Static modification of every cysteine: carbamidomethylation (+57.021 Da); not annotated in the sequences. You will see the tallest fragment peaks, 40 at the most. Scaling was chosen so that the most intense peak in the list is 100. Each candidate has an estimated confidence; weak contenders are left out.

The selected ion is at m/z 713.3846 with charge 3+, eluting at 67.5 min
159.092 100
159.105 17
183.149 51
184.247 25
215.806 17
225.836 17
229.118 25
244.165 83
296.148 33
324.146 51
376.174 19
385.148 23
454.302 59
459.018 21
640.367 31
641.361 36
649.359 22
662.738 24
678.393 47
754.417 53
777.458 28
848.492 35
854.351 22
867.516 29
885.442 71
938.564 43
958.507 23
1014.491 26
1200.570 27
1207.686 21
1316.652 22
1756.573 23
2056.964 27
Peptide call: VKANEVILAWEMNGEPLPK, 99%
Modified residues: none; Chemical formula: C97H156N24O28S; Mass error: +3.6 ppm; Matched intensity: 43%; Cleavages seen: 7 of 18; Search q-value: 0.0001; Protein's organism: Aspergillus brasiliensis; Order taken from the database: V1-V6, I7-A9, M12-N13, G14-E15, P16-L17, P18-K19
Labelled peaks:
159.092 100 immonium W
159.105 17 unassigned
183.149 51 unassigned
184.247 25 unassigned
215.806 17 unassigned
225.836 17 unassigned
229.118 25 internal-EV
244.165 83 y2+
296.148 33 unassigned
324.146 51 unassigned
376.174 19 unassigned
385.148 23 unassigned
454.302 59 y4+
459.018 21 unassigned
640.367 31 y6+
641.361 36 b6+
649.359 22 unassigned
662.738 24 unassigned
678.393 47 unassigned
754.417 53 unassigned
777.458 28 unassigned
848.492 35 unassigned
854.351 22 unassigned
867.516 29 unassigned
885.442 71 y8+
938.564 43 b9+
958.507 23 unassigned
1014.491 26 y9+
1200.570 27 y10+
1207.686 21 unassigned
1316.652 22 unassigned
1756.573 23 unassigned
2056.964 27 unassigned

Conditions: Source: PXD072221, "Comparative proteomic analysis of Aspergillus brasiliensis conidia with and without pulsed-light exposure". Sample from Aspergillus brasiliensis CBS 101740. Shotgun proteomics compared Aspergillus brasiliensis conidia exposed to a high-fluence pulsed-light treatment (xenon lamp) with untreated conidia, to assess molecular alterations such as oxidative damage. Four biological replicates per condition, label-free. Sample conditions: strain: CBS 101740; material: conidia; treatment: untreated control; dose: 0 J/cm2. The protease here was trypsin. The peptides were measured on Q Exactive HF.